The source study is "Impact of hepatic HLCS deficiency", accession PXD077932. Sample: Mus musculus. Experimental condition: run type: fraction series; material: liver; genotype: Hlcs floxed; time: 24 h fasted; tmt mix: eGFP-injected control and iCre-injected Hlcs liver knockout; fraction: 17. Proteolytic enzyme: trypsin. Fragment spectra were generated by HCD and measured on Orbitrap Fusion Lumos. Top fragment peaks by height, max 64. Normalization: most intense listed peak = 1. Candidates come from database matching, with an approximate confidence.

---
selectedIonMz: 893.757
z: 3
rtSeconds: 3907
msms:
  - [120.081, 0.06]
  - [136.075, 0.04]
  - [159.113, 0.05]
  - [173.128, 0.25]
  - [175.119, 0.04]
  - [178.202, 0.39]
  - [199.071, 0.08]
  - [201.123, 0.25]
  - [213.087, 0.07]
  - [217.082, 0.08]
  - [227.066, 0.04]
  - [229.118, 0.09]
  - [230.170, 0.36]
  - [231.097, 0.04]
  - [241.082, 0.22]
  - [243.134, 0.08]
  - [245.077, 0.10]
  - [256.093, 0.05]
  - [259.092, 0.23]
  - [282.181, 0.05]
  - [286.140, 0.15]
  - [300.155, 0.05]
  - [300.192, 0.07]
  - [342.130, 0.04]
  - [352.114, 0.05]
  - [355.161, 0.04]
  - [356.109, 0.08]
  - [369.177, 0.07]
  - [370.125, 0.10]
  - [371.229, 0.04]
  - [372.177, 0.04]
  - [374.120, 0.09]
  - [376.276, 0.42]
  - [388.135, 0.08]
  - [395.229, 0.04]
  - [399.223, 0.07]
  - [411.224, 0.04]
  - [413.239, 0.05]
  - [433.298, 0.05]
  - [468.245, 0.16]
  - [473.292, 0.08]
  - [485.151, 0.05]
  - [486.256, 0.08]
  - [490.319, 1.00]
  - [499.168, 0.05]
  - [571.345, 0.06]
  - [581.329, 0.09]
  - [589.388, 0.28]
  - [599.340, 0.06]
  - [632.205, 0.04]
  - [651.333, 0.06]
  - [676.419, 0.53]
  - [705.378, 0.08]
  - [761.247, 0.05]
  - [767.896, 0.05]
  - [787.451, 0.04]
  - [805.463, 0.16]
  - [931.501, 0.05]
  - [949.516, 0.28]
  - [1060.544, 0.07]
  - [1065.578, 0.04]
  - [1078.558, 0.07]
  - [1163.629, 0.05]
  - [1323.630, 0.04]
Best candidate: SIVEGIIEEEEEDEEGSESVNK[TMT6plex] (confidence 99%)
PTMs: a TMT 6/10/11-plex tag on K22
Formula: C108[13C]4H180N25[15N]O49
Bond coverage: 11 of 21
Protein match: Protein phosphatase methylesterase 1 (Ppme1, Q8BVQ5)
Protein positions: 249-270
Precursor neutral mass: 2678.249 Da
Fragment matches: 173.128 [a_2]; 199.071 [int(SE-H2O)]; 201.123 [b_2]; 217.082 [int(SE)]; 227.066 [int(ED-H2O)]; 229.118 [int(VE)]; 230.170 [intact tag]; 231.097 [int(EE-CO)]; 241.082 [int(EE-H2O)]; 243.134 [int(IE)]; 245.077 [int(ED)]; 259.092 [int(EE)]; 282.181 [b_3-H2O]; 286.140 [int(VEG)]; 300.155 [int(EGI)]; 300.192 [b_3]; 356.109 [int(EED-H2O)]; 370.125 [int(EEE-H2O)]; 372.177 [int(IEE)]; 374.120 [int(EED)]; 376.276 [y_1]; 388.135 [int(EEE)]; 399.223 [int(IVEG)]; 411.224 [b_4-H2O]; 413.239 [int(EGII)]; 468.245 [b_5-H2O]; 473.292 [y_2-NH3]; 486.256 [b_5]; 490.319 [y_2]; 571.345 [a_6]; 581.329 [b_6-H2O]; 589.388 [y_3]; 599.340 [b_6]; 676.419 [y_4]; 787.451 [y_5-H2O]; 805.463 [y_5]; 931.501 [y_7-H2O]; 949.516 [y_7]; 1060.544 [y_8-H2O]; 1078.558 [y_8]